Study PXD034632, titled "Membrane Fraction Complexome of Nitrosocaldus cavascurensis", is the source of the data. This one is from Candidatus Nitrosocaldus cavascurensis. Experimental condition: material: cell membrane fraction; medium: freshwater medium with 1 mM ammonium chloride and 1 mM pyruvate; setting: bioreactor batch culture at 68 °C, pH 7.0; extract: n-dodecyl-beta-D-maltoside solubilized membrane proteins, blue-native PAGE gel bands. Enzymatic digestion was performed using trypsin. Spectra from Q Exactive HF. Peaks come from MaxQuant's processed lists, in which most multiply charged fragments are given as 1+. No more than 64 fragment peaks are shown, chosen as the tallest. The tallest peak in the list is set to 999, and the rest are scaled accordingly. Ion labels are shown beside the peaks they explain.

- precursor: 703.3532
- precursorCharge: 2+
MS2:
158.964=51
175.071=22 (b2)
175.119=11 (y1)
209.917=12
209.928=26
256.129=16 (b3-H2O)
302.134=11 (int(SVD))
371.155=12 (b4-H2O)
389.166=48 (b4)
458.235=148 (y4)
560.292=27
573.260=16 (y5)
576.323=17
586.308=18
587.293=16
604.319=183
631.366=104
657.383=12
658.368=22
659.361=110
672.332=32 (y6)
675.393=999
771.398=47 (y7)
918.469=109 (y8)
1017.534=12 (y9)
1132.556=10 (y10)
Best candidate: SSVDVFVVDPEGR
Probability correct: 0.99
Mods: none
Elemental formula: C61H96N16O22
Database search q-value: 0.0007
Neutral mass: 1404.692 Da
Order not shown by the fragments: P10-G12